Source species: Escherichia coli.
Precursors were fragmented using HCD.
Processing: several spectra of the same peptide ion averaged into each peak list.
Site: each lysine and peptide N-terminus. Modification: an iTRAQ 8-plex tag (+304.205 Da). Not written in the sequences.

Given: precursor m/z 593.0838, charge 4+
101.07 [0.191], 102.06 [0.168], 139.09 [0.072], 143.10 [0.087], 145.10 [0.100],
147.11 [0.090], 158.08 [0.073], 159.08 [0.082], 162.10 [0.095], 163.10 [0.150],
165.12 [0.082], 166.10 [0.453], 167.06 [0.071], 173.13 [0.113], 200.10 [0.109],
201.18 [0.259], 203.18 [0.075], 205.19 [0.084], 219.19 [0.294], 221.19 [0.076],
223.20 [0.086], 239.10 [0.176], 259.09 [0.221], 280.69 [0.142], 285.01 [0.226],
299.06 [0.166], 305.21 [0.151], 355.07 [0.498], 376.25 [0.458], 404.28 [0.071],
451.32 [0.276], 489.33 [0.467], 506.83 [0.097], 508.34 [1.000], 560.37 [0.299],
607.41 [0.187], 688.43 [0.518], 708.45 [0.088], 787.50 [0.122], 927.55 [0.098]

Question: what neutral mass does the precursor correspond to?
Evaluating 4 × (m/z − 1.00728) gives 2368.306 Da.

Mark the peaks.
| m/z | ion |
|---|---|
| 101.07 | imm. Q |
| 102.06 | imm. E |
| 159.08 | GT internal |
| 200.10 | AQ internal |
| 305.21 | tag ion |
| 376.25 | b1+ |
| 451.32 | y1+ |
| 489.33 | b2+ |
| 508.34 | y2+ |
| 560.37 | b3+ |
| 607.41 | y3+ |
| 688.43 | b4+ |
| 708.45 | y4+ |
| 787.50 | b5+ |
| 927.55 | b7-H2O+ |

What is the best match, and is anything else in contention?
AIAQVGTISANSDETVGK
Est. probability: 0.99

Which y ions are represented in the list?
y1, y2, y3 and y4.

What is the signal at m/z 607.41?
m/z 607.41 represents y3+, namely the last 3 residues (VGK), charge 1+.